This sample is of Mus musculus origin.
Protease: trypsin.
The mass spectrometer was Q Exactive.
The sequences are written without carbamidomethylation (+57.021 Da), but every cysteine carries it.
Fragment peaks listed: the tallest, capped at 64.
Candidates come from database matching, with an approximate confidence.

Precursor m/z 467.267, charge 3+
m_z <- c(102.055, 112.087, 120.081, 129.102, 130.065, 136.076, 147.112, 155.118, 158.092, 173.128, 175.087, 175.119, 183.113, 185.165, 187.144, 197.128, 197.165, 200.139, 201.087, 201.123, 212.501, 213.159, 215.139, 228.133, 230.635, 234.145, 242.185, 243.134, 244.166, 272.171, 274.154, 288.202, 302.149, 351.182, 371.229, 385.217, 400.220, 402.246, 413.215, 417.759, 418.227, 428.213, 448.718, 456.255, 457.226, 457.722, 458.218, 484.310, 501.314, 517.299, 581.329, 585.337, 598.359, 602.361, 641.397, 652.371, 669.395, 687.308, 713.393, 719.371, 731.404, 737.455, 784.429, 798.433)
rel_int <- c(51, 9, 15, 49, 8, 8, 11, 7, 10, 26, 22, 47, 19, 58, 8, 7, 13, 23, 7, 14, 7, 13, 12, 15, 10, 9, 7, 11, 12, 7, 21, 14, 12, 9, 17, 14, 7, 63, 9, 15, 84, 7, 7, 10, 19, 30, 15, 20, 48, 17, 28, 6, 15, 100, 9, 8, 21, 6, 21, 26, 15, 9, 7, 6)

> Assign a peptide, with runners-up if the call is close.
KIELNAETVNLR
Confidence in the match: 99%

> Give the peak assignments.
102.055,E immonium
112.087,R-NH3 immonium
158.092,y1-NH3
175.119,y1
234.145,b4-NH3++
242.185,b2
288.202,y2
371.229,b3
385.217,y3-NH3
402.246,y3
428.213,internal ELNA
484.310,b4
501.314,y4
581.329,b5-NH3
585.337,y5-NH3
598.359,b5
602.361,y5
641.397,a6
652.371,b6-NH3
669.395,b6
713.393,y6-H2O
731.404,y6
784.429,y7-H2O
798.433,b7